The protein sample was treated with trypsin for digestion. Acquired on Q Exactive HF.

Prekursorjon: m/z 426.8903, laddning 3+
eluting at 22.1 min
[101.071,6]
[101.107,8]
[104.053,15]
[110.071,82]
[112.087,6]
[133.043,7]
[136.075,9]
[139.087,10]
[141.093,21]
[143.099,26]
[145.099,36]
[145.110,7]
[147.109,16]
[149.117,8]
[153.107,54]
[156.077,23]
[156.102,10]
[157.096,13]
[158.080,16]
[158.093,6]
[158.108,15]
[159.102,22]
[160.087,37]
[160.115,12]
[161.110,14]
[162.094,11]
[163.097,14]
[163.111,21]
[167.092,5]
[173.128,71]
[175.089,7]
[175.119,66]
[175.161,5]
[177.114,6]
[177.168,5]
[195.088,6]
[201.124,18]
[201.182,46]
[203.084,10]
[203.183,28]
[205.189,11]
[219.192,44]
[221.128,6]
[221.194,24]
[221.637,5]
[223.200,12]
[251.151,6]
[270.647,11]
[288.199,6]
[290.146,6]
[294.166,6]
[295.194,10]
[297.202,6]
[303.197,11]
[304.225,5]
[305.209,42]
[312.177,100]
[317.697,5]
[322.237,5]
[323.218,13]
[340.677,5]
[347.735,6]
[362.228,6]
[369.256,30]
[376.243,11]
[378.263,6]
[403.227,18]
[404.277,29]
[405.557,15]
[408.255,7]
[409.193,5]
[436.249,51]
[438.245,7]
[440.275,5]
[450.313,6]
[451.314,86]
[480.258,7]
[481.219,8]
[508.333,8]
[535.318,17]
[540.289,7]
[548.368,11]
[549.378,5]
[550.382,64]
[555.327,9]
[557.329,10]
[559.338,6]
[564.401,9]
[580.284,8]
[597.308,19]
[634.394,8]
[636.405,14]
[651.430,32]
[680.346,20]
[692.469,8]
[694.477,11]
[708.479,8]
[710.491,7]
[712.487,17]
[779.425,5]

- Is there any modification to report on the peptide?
  Yes. To be listed: an iTRAQ 8-plex tag on the N-terminus and oxidation on M3.

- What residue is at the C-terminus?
  Arginine, written R.

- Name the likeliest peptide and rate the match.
    (itraq8)-MVM(ox)GHLDR | confident

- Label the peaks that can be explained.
  110.071: immonium H, 175.119: y1, 436.249: b1, 305.209: intact tag, 680.346: y6-64, 597.308: y5, 403.227: y3, 535.318: b2, 104.053: immonium M, 405.557: precursor-64^3, 270.647: y4^2, 580.284: y5-17, 540.289: y4, 408.255: a1, 290.146: y2, 158.093: y1-17, 112.087: immonium R-17